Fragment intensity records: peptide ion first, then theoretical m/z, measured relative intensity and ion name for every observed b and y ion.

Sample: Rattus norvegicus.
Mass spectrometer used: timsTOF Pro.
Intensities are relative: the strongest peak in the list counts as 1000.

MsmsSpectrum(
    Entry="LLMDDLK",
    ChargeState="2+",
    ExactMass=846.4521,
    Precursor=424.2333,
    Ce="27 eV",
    peak_list={260.197: (168, "y2"), 358.216: (23, "b3"), 375.224: (182, "y3"), 490.251: (159, "y4"), 588.270: (250, "b5"), 621.291: (1000, "y5"), 734.375: (143, "y6")}
)

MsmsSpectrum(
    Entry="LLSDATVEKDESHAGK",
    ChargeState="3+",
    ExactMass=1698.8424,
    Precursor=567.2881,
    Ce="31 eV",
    peak_list={227.175: (143, "b2"), 275.171: (196, "y3"), 412.230: (220, "y4"), 429.234: (161, "b4"), 436.217: (220, "y8^2+"), 499.262: (192, "y5"), 500.271: (112, "b5"), 550.273: (138, "y10^2+"), 600.796: (51, "y11^2+"), 601.301: (145, "b11^2+"), 601.319: (126, "b6"), 628.305: (168, "y6"), 636.315: (147, "y12^2+"), 693.828: (332, "y13^2+"), 737.344: (1000, "y14^2+"), 743.332: (243, "y7"), 793.886: (591, "y15^2+"), 871.427: (103, "y8"), 1000.469: (135, "y9"), 1099.538: (182, "y10"), 1200.585: (107, "y11")}
)

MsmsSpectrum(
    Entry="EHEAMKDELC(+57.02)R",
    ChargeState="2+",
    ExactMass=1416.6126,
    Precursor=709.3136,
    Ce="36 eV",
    peak_list={267.109: (1000, "b2"), 467.188: (194, "b4"), 577.276: (352, "y4"), 692.303: (907, "y5"), 726.324: (444, "b6"), 820.398: (463, "y6"), 1022.476: (352, "y8"), 1151.518: (611, "y9"), 1243.508: (519, "b10")}
)